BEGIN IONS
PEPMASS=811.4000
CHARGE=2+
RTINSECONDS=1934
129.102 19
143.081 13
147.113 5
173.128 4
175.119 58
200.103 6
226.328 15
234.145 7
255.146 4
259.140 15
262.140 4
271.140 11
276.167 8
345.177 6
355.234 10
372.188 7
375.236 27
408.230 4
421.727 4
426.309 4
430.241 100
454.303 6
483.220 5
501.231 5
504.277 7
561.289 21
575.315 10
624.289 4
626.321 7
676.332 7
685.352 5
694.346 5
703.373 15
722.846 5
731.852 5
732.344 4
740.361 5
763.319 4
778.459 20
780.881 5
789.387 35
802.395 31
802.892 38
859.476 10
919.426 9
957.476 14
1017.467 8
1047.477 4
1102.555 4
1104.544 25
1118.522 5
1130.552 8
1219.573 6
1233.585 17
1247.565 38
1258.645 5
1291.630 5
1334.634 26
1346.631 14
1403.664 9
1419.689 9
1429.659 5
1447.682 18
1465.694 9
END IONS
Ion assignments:
143.081: b2
175.119: y1
200.103: AQ internal
259.140: y2-NH3
271.140: b3
276.167: y2
372.188: b4
375.236: y3
421.727: y7-NH3^2+
430.241: y7^2+
483.220: b5-H2O
501.231: b5
504.277: y4
561.289: y9^2+
575.315: y5
624.289: b11^2+
676.332: y11^2+
703.373: y6
731.852: y12-NH3^2+
740.361: y12^2+
763.319: b7
802.395: parent-H2O^2+
802.892: parent-NH3^2+
859.476: y7
919.426: b8
957.476: y8-NH3
1047.477: b9
1104.544: y9-NH3
1118.522: b10
1219.573: a11
1233.585: y10-NH3
1247.565: b11
1334.634: y11-NH3
1346.631: b12
1419.689: a13
1429.659: b13-H2O
1447.682: b13
Possible peptides:
1) AAQTEFDRQAEVTR: 99%
PTMs: none | Elemental formula: C67H108N22O25 | Bond coverage: 11 of 13 | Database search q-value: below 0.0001 | Species: Rattus norvegicus

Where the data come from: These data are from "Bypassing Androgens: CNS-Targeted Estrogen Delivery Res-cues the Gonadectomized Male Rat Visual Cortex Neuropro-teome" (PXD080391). Organism(s): Rattus norvegicus. Recorded for this sample: strain: Brown Norway; material: visual cortex. Proteins were subjected to digestion with trypsin. The experiment used Orbitrap Exploris 480 as its mass spectrometer.